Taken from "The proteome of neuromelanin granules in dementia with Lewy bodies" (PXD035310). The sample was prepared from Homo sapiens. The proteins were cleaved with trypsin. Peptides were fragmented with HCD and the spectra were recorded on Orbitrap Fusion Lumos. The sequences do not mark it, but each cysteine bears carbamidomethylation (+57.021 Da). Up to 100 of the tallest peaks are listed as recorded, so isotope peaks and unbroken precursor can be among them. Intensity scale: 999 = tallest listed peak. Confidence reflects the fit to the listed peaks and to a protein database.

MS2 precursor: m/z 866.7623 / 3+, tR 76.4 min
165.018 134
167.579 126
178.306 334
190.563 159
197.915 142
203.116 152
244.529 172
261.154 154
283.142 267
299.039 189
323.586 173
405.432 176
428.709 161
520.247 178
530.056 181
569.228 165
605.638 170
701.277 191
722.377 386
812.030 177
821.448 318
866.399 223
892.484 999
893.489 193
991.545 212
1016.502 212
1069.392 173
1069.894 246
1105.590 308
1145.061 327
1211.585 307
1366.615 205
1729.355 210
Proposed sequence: YFNAAVNHVDFSQNVAVANYINK - fairly confident
PTMs: none; Elemental formula: C118H172N32O35; Calculated mass: 2597.2663 Da; Precursor error: -0.5 ppm; Share of listed intensity explained: 39%; Backbone bonds with an ion: 7 of 22; Organism: Homo sapiens
Ions assigned: 261.154: y2, 722.377: y6, 821.448: y7, 892.484: y8, 991.545: y9, 1105.590: y10, 1016.502: b9, 283.142: a2, 893.489: y8 isotope